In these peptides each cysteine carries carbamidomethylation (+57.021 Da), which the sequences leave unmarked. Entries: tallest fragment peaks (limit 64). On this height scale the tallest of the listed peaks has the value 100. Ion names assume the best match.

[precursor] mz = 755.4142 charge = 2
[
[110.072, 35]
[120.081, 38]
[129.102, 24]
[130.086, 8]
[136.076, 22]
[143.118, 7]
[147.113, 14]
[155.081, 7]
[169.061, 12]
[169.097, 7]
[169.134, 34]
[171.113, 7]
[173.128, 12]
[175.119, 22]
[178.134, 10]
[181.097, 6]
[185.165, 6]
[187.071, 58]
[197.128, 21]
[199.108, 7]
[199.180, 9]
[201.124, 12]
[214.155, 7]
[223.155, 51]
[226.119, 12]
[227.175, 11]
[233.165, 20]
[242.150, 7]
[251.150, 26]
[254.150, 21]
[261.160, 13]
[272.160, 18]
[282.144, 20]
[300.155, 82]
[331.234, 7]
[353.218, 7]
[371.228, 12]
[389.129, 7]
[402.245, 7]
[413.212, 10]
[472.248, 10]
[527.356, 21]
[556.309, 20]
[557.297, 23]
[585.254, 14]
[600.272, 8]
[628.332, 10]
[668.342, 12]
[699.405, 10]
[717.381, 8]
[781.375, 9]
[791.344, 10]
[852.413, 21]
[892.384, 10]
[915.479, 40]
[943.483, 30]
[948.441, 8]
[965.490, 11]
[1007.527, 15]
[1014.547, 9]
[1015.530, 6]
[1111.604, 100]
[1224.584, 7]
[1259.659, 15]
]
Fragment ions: y1 147.113, y9 1111.604, y9²⁺ 556.309, b2 171.113, b3 300.155, b9 1007.527, y1-H2O 129.102, y1-NH3 130.086, b3-H2O 282.144, a2 143.118, a3 272.160, imm. H 110.072
Possible peptides: {"AVEVMIQHVENLK": 0.80}

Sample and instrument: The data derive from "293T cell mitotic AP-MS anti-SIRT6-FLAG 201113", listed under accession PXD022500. Taxon: Homo sapiens. Sample conditions: strain: HEK293T; material: cells; treatment: paclitaxel (mitotic arrest); time: mitosis; medium: DMEM with 10% fetal bovine serum; extract: anti-FLAG immunoprecipitation, in-gel digest. Cleaved with trypsin. The peptide ions were fragmented by HCD; the mass spectrometer was Q Exactive HF.